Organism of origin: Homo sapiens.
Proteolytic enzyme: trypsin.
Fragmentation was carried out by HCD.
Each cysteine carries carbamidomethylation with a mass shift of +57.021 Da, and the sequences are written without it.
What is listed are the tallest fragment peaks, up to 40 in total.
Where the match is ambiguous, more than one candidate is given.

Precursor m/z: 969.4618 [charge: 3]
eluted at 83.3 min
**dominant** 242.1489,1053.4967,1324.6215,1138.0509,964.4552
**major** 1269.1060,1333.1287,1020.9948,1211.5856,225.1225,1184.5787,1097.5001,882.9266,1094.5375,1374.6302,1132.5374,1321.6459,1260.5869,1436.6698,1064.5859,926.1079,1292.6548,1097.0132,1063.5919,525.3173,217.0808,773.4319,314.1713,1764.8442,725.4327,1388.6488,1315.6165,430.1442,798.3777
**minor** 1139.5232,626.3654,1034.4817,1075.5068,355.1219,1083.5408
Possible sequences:
  LQQDFSFLYSQLN(deam)HTENDVTHLQK: 85%
Modified residues: deamidation on N13; Monoisotopic mass: 2905.3883 Da; Precursor mass error: -8.5 ppm; Cleavages seen: 15 of 23; From protein: EMILIN-2 (EMILIN2, Q9BXX0); Location: 604-627; Organism: Homo sapiens; Measured neutral mass: 2905.364 Da
Identified fragments:
m/z 525.3173: y4
m/z 626.3654: y5
m/z 725.4327: y6
m/z 1083.5408: y9
m/z 1184.5787: y10
m/z 1321.6459: y11
m/z 1436.6698: y12
m/z 1764.8442: y15
m/z 882.9266: y15++
m/z 964.4552: y16++
m/z 1020.9948: y17++
m/z 1094.5375: y18++
m/z 1138.0509: y19++
m/z 1211.5856: y20++
m/z 1269.1060: y21++
m/z 1333.1287: y22++
m/z 242.1489: b2
m/z 1260.5869: y21-NH3++
m/z 1324.6215: y22-NH3++
m/z 1388.6488: y23-NH3++
m/z 225.1225: b2-NH3